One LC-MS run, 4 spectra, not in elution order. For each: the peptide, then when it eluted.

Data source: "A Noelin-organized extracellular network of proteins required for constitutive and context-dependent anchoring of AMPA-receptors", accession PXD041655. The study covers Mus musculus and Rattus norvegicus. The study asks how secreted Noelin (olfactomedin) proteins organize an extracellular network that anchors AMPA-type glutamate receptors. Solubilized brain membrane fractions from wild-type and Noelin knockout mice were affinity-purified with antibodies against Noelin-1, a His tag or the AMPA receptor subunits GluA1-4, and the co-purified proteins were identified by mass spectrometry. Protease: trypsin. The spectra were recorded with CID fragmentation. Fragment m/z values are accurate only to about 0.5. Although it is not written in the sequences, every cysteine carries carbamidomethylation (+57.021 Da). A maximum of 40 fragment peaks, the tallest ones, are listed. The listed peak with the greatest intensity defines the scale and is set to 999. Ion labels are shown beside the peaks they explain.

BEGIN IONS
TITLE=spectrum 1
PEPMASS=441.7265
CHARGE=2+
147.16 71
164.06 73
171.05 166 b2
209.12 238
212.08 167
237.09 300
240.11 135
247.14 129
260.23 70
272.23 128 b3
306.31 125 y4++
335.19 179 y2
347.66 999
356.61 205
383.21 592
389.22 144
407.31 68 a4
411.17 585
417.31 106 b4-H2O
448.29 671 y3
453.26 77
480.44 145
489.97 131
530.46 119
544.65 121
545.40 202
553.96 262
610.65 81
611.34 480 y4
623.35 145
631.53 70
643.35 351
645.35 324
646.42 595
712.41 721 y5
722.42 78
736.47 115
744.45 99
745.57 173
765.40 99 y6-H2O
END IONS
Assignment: VATYLCR
Certainty: probable, 95%
Alternatives: none close
RT: 28.7 min

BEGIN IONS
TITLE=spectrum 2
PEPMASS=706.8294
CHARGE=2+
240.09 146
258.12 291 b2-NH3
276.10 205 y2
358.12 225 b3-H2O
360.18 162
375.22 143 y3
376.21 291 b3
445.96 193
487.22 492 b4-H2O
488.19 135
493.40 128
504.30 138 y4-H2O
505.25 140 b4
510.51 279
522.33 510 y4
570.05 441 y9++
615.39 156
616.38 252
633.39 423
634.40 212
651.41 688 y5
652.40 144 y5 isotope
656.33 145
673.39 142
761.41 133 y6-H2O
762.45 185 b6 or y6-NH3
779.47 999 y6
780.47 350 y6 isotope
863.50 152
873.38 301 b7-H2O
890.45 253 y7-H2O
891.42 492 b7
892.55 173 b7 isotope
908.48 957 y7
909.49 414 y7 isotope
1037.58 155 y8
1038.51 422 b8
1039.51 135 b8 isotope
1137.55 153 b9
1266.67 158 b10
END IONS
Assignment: (-17.03)-QYTEEKEFVEK
Certainty: confident, 99%
Alternatives: none close
RT: 40.1 min

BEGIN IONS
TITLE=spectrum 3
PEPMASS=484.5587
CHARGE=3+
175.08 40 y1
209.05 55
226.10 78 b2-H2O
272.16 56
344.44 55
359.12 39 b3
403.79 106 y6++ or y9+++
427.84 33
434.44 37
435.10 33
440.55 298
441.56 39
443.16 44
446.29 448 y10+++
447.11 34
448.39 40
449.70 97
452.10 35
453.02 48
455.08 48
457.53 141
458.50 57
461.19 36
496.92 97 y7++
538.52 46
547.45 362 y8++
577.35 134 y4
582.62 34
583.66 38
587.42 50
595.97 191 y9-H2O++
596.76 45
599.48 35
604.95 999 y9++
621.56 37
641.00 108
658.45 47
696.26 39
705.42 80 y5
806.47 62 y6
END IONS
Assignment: DKDTWTQCNKR
Certainty: confident, 99%
Alternatives: none close
RT: 17.8 min

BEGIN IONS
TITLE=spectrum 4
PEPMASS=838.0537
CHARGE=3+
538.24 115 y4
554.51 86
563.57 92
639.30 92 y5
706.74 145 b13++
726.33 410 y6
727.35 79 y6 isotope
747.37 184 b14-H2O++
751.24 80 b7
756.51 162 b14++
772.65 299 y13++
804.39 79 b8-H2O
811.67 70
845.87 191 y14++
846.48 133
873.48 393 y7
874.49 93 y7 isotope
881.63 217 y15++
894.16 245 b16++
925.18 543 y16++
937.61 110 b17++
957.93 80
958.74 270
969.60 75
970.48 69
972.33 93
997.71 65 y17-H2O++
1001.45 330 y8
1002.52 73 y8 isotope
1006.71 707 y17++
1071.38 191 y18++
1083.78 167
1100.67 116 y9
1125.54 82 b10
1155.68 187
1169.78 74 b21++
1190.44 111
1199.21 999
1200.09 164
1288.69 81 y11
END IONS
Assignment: GADQEYSAFRVGMVQFSTSEFR
Certainty: confident, 99%
Alternatives: none close
RT: 68.8 min